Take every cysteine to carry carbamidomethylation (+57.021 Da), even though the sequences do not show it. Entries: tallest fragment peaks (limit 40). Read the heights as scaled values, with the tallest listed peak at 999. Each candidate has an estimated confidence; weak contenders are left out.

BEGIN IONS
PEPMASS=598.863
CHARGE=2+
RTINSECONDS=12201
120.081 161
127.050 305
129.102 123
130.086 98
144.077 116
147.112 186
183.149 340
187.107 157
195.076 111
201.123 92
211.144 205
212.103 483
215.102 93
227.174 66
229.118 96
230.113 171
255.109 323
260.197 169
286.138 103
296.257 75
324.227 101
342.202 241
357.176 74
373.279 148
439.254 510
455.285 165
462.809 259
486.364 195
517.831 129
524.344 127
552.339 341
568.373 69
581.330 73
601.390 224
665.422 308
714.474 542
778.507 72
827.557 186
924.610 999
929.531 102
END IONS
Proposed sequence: [Carbamyl]-TQPILDILLK
Conf.: confident
PTMs: carbamylation on the N-terminus; Chemical formula: C55H97N13O16; Protein match: Calcium-binding protein 39 (CAB39, Q9Y376); Location: 288-297; Protein's organism: Homo sapiens; Neutral mass: 1195.711 Da
Fragment assignments:
y1-H2O 129.102
y1-NH3 130.086
y1 147.112
internal-PI-CO 183.149
internal-LD-CO 201.123
internal-PI 211.144
internal-IL 227.174
internal-LD 229.118
b2-H2O 255.109
y2 260.197
internal-PIL 324.227
internal-ILD 342.202
y3 373.279
internal-PILD 439.254
internal-ILDI 455.285
y8²⁺ 462.809
y4 486.364
y9-H2O²⁺ 517.831
internal-PILDI 552.339
y5 601.390
internal-PILDIL 665.422
y6 714.474
y7 827.557
y8 924.610

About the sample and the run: Source organism: Homo sapiens. The sample: run type: fraction series; strain: HEK293; material: cells; dose: 250 µg peptide; fraction: 01. enzyme=trypsin. Peptide fragmentation: HCD.